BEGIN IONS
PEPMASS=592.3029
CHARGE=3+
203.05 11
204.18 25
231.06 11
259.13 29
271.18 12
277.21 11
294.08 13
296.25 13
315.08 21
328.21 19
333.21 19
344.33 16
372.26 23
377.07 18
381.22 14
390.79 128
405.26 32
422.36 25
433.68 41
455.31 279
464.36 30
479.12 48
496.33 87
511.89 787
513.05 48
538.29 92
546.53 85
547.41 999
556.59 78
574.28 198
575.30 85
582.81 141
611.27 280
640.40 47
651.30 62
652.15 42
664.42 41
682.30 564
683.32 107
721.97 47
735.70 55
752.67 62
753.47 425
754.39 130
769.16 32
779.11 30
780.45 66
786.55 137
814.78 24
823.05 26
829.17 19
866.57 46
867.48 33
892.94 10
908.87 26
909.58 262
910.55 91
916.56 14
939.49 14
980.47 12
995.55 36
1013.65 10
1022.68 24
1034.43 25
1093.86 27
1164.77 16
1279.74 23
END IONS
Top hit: [+26.0157]-MIAPVLEELAADYEGK, probability 0.80 or another sequence or form, probability 0.20
Neutral mass: 1773.887 Da
Ion assignments: 204.18 y2 | 496.33 y4 | 611.27 y5 | 682.30 y6 | 753.47 y7 | 866.57 y8 | 433.68 y8^2+ | 995.55 y9 | 538.29 b5 | 651.30 b6 | 780.45 b7 | 390.79 b7^2+ | 909.58 b8 | 455.31 b8^2+ | 1022.68 b9 | 511.89 b9^2+ | 547.41 b10^2+ | 582.81 b11^2+ | 1279.74 b12 | 640.40 b12^2+ | 721.97 b13^2+ | 786.55 b14^2+ | 315.08 y3-H2O | 664.42 y6-H2O | 574.28 b11-H2O^2+ or b11-NH3^2+ | 683.32 y6 isotope | 754.39 y7 isotope | 867.48 y8 isotope | 910.55 b8 isotope

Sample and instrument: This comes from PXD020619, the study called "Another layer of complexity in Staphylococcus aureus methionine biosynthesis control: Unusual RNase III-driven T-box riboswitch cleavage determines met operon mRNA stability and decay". The sample material stems from Staphylococcus aureus subsp. aureus str. Newman. The sample: strain: Newman; material: cells; medium: chemically defined medium without methionine; treatment: methionine addition after methionine deprivation; dose: 10 mM methionine. Protease for the digest: trypsin. Expect fragment mass errors of up to 0.5 m/z.